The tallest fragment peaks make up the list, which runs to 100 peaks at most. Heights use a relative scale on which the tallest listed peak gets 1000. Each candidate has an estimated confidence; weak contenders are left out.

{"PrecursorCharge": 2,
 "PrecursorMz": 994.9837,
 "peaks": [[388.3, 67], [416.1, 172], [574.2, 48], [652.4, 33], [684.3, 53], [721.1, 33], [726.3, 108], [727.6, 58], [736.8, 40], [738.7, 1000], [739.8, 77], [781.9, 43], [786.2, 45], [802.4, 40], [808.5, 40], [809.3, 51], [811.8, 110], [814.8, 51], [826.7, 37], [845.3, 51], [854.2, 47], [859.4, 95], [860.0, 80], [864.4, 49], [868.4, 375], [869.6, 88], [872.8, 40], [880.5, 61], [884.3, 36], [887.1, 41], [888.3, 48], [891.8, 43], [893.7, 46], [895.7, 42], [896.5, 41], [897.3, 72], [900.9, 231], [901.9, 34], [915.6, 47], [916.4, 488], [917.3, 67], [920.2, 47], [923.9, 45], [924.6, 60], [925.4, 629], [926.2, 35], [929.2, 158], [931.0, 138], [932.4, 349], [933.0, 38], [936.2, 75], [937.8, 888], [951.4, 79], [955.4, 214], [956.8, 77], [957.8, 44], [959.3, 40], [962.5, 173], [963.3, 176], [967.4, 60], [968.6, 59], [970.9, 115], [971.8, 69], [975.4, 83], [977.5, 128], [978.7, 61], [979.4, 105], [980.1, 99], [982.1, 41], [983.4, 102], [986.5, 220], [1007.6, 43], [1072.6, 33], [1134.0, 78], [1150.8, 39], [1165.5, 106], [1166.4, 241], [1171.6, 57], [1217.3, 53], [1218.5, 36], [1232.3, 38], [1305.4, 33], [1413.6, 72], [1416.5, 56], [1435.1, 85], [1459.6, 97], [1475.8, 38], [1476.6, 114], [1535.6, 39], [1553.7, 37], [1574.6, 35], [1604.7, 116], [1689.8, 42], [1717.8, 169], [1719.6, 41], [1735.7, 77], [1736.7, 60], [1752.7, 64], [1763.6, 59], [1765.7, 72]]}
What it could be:
* (tmt)-GEPGRPALYFC(cam)GS(ph)IR | 99%
Modified residues: a TMT 6/10/11-plex tag on the N-terminus, carbamidomethylation on C11 and phosphorylation on S13
Elemental formula: C82[13C]4H135N23[15N]O26PS
Theoretical neutral mass: 1987.9542 Da
Precursor mass error: -0.7 ppm
Matched intensity: 21%
Cleavages seen: 5 of 14
Precursor neutral mass: 1987.953 Da
Peaks accounted for:
  416.1 b2+
  574.2 y5-H3PO4+
  726.3 b5+
  738.7 y12++
  859.4 b14-H3PO4++
  884.3 y7-H3PO4+
  1007.6 b8+
  1165.5 y10-H3PO4+
  1166.4 y9+
  1459.6 b11-H2O+ or y12-NH3+
  1475.8 y13-H3PO4+
  1476.6 y12+
  1604.7 y14-H3PO4+

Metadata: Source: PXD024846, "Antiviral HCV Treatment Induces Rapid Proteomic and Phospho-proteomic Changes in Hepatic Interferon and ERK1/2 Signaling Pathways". Source organism: Homo sapiens. Experimental condition: material: liver biopsy; clinical group: chronic hepatitis C virus infection; treatment: before and after direct-acting antiviral therapy mixed in TMT plex. Source instrument: Orbitrap Fusion. MS2 resolution: low (0.5 m/z tolerance).